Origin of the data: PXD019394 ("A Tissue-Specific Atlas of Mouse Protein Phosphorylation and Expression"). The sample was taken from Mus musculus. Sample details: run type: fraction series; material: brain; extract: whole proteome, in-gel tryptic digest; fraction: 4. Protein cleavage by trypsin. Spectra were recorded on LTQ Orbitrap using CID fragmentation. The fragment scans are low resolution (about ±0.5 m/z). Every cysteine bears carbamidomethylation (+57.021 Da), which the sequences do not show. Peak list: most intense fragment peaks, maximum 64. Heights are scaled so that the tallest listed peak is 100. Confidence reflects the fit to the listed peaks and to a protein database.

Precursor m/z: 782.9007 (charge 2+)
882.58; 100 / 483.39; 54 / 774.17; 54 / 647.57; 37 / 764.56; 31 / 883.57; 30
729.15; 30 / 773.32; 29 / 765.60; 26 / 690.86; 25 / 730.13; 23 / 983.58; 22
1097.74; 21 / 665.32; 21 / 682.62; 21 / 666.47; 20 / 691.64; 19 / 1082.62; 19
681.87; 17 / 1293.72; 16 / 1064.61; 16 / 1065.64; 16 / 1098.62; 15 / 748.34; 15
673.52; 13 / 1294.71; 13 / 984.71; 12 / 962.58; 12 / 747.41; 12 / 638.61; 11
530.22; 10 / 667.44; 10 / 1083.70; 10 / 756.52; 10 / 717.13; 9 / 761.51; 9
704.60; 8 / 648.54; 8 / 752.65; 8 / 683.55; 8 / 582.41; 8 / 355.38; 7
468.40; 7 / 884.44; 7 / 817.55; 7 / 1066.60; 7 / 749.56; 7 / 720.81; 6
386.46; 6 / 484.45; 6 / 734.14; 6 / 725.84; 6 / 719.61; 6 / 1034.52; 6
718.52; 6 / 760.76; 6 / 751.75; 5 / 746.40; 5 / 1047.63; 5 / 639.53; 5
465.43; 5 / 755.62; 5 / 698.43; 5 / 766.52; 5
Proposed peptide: PSSPVNTPSSQPPAAK
Confidence: confident
PTMs: none
Molecular formula: C67H109N19O24
Monoisotopic mass: 1563.7893 Da
Precursor error: -1.6 ppm
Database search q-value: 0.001
Organism: Mus musculus
Order not fixed by the main ion series: P1-S2, P4-V5, P8-S9, S10-Q11, P13-K16
Peaks accounted for:
  882.58 y(9)
  483.39 y(5)
  774.17 precursor-H2O²⁺
  647.57 y(13)²⁺
  883.57 y(9) 13C
  690.86 y(14)²⁺
  983.58 y(10)
  1097.74 y(11)
  665.32 b(7)-H2O
  1082.62 b(11)
  1293.72 y(13)
  1064.61 b(11)-H2O
  1098.62 y(11) 13C
  1294.71 y(13) 13C
  984.71 y(10) 13C
  638.61 y(13)-H2O²⁺
  1083.70 b(11) 13C
  582.41 b(6)
  468.40 b(5)
  386.46 y(4)
  484.45 y(5) 13C
  465.43 y(5)-H2O
  698.43 y(7)